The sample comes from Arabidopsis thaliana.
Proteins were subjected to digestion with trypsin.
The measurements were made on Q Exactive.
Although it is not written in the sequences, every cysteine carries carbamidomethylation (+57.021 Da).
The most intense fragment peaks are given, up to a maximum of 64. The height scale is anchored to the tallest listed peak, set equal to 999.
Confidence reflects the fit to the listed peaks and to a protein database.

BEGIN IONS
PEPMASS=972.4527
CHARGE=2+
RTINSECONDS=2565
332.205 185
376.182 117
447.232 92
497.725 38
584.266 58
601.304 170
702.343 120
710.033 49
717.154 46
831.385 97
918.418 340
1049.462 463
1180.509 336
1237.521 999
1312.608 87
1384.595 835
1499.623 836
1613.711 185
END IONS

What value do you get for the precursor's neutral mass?
By the relation M = (m/z − 1.00728) × 2, M is 1942.891 Da.

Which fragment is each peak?
y(5) (601.304), y(6) (702.343), y(7) (831.385), y(8) (918.418), y(9) (1049.462), y(10) (1180.509), y(11) (1237.521), y(12) (1384.595), y(13) (1499.623), y(5)-NH3 (584.266)

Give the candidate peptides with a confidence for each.
LAFLDFGMMSETPEEAR (confident, 99%)

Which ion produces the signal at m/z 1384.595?
The signal at m/z 1384.595 is annotated y(12): the last 12 residues (FGMMSETPEEAR), charge 1+.

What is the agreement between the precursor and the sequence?
Calculated m/z: 972.4475; error: +5.3 ppm.

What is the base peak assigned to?
You are looking at y(11) at m/z 1237.521, which corresponds to the last 11 residues (GMMSETPEEAR), charge 1+.